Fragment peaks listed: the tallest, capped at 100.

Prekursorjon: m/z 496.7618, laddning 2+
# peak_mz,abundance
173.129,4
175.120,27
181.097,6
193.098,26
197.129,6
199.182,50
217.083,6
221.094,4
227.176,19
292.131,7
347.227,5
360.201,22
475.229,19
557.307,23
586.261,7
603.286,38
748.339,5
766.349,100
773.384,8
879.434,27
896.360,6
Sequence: ILYQDNAR (confidence 99%)
Modifications: none | Chemical formula: C43H69N13O14 | Mass error: +0.4 ppm | Explained intensity: 77% | Bonds covered: 6 of 7 | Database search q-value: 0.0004 | Precursor neutral mass: 991.509 Da | Residues the ladder does not order: N6-A7
What each peak is:
* 175.120 = y1
* 199.182 = a2
* 227.176 = b2
* 292.131 = int. YQ
* 360.201 = y3
* 475.229 = y4
* 586.261 = y5-17
* 603.286 = y5
* 748.339 = y6-18
* 766.349 = y6
* 879.434 = y7

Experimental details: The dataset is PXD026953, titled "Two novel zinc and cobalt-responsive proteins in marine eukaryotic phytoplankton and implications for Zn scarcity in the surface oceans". The study asks how marine diatoms respond at the proteome level to scarce zinc and cobalt, and identifies two Zn/Co responsive proteins (ZCRP-A and ZCRP-B). In this dataset, Thalassiosira pseudonana cultures grown with added zinc (no cobalt) or with a range of added cobalt (no zinc) were analysed by label-free global proteomics. Sample details: organism: Thalassiosira pseudonana; strain: CCMP1335; material: whole cells; treatment: cobalt added (no zinc); time: log phase; medium: EDTA-buffered trace metal seawater medium. Protein cleavage by trypsin. Acquired on Q Exactive.